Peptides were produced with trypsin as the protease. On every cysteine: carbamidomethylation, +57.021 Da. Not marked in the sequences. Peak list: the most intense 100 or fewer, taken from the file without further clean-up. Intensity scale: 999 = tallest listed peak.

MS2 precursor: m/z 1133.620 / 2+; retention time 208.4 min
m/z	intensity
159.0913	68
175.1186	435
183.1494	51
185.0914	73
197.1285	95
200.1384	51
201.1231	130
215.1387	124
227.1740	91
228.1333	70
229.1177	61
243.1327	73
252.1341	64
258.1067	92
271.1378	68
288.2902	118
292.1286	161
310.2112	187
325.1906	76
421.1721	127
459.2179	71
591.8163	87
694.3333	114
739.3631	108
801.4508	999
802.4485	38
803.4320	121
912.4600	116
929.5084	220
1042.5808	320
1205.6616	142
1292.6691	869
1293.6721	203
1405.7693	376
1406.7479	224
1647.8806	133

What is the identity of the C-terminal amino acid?
R, arginine.

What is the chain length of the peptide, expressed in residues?
19 residues.

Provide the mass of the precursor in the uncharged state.
By the relation M = (m/z − 1.00728) × 2, M is 2265.225 Da.

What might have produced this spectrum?
LTLYQELLSYLQPSETVLR
Chance of being right: 99%

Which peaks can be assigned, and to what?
{"175.1186": "y1", "185.0914": "internal PS", "197.1285": "b2-H2O", "201.1231": "internal LS", "215.1387": "b2", "227.1740": "internal LL", "243.1327": "internal EL", "258.1067": "internal QE", "292.1286": "internal YQ", "310.2112": "b3-H2O", "421.1721": "internal YQE", "801.4508": "y7", "802.4485": "y7+i", "912.4600": "y8-NH3", "929.5084": "y8", "1042.5808": "y9", "1205.6616": "y10", "1292.6691": "y11", "1293.6721": "y11+i", "1405.7693": "y12", "1647.8806": "y14"}

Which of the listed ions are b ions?
b2.

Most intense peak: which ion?
The peak at m/z 801.4508 is assigned to y7, which represents the last 7 residues (PSETVLR), charge 1+.

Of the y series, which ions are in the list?
y1, y7, y8, y9, y10, y11, y12 and y14.